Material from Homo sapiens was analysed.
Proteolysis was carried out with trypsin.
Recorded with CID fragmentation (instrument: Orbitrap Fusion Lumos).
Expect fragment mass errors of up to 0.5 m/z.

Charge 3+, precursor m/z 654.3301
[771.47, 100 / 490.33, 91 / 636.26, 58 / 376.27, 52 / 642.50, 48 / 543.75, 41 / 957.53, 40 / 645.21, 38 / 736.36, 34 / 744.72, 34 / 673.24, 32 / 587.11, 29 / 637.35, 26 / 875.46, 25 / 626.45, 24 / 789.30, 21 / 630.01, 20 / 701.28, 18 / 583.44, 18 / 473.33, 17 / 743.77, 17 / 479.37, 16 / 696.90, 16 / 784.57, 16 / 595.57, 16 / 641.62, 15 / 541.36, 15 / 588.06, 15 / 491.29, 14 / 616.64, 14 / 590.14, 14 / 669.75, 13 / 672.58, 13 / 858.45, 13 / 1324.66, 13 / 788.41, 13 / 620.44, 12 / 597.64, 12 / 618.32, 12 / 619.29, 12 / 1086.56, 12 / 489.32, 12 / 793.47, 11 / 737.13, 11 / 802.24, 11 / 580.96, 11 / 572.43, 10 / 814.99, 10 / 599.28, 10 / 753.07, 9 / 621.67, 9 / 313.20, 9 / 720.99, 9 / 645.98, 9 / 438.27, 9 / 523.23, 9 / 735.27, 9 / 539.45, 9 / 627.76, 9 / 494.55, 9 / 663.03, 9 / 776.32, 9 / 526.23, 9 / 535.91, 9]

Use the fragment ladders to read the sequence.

For the precursor at m/z 654.3301 in charge state 3+, the neutral mass is 1959.968 Da.

Reading from the C-terminal end, the y series starts at water plus a proton (19.018):
y1 376.27: +357.25 = K(+229.16)
y2 490.33: +114.06 = N
y3 637.35: +147.02 = F
y? 788.41: +151.06 = a gap (residues unknown)
y? 875.46: +87.05 = S
Interval from the last y ion to the full peptide (MH+): 1085.52 = a gap (residues unknown)

b-ion ladder, read starting at the N-terminus, from a single proton (1.007):
b? 642.50: +641.49 = a gap (residues unknown)
b? 771.47: +128.97 = E
b? 957.53: +186.06 = W
b? 1086.56: +129.03 = E
b? 1324.66: +238.10 = perhaps H + T (order unknown)
Delta (MH+ - H2O - last b): 618.31 = a gap (residues unknown)

Together the steps give [641.49]EWES[151.06]FNK[TMT6plex], with each open stretch written as its mass.

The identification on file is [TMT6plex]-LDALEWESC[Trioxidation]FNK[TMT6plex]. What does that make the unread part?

Gap 641.49 -> [TMT6plex]-LDAL (641.395)
Gap 151.06 -> C[Trioxidation] (150.994)
Its calculated mass is 1959.965 Da, and the precursor gives 1959.968.

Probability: 90%
Explained peaks:
376.27  y1
438.27  y5^2+
473.33  y2-NH3
479.37  b6^2+
490.33  y2
491.29  y2 isotope
543.75  b7^2+
637.35  y3
642.50  b4
663.03  b9^2+
736.36  b10^2+
771.47  b5
784.57  b11-H2O^2+
788.41  y4
793.47  b11^2+
875.46  y5
957.53  b6
1086.56  b7
1324.66  b9